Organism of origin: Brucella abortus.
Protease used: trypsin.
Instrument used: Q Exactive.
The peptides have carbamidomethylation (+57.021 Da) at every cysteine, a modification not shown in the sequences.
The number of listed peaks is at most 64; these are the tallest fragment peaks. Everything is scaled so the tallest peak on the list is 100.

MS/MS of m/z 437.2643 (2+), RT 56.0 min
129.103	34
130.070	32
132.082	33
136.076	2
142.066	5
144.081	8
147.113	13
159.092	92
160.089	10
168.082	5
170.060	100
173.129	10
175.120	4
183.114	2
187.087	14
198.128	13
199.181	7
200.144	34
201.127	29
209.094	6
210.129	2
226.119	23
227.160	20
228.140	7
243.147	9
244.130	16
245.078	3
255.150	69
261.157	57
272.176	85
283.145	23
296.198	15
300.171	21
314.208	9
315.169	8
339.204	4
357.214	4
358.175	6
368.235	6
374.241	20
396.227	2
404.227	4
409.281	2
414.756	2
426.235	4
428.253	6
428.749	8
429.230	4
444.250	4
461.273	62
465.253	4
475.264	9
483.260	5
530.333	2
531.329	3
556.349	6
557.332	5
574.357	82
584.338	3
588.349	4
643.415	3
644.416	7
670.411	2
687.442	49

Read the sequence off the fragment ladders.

The precursor at m/z 437.2643, charge 2+, has a neutral mass of 872.514 Da.

The y ladder begins at 19.018 (water plus a proton) and is read from the C-terminus:
y1 147.113: +128.095 = K
y2 261.157: +114.044 = N
y3 374.241: +113.084 = L/I
y4 461.273: +87.032 = S
y5 574.357: +113.084 = L/I
y6 687.442: +113.085 = L/I
What is left from the last y ion to MH+: 186.08 = W

The peptide comes out as WLISLNK, calculated mass 872.512 Da. The masses do not tell L from I, so that choice is not read from the ladders.

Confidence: secure, 99%
Assignments: 159.092 (imm(W)), 272.176 (a2), 574.357 (y5), 461.273 (y4), 261.157 (y2), 687.442 (y6), 129.103 (y1-18), 300.171 (b2), 374.241 (y3), 244.130 (y2-17), 296.198 (internal LIS-18), 147.113 (y1), 314.208 (internal LIS), 243.147 (y2-18), 315.169 (internal SLN), 428.749 (precursor-17(2+)), 556.349 (y5-18), 428.253 (internal ISLN), 557.332 (y5-17), 357.214 (y3-17), 444.250 (y4-17), 670.411 (y6-17)